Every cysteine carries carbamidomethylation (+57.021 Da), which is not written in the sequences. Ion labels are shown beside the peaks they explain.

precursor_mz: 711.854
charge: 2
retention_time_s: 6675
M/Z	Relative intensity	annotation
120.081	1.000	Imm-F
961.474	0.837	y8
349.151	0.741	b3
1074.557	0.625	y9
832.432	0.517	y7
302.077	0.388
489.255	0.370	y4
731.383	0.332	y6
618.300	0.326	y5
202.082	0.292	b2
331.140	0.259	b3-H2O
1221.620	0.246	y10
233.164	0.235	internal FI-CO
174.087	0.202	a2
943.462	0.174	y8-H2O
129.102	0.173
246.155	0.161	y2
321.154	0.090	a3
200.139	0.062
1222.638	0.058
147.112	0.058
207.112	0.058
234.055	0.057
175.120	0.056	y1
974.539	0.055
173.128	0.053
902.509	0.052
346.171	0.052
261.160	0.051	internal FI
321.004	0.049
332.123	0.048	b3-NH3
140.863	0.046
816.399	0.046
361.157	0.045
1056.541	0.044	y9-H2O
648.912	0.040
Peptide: NSFIETLEGWAR - very high
Formula: C64H95N17O20 | Theoretical neutral mass: 1421.6939 Da | Explained intensity: 84% | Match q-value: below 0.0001 | Observed mass: 1421.693 Da | Order taken from the database: N1-S2, G9-W10

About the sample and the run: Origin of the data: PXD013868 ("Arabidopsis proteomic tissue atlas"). Sample origin: Arabidopsis thaliana. Recorded for this sample: strain: Columbia-0; genotype: wild type. Digestion protease: trypsin. Mass spectrometer Q Exactive HF, fragmentation HCD.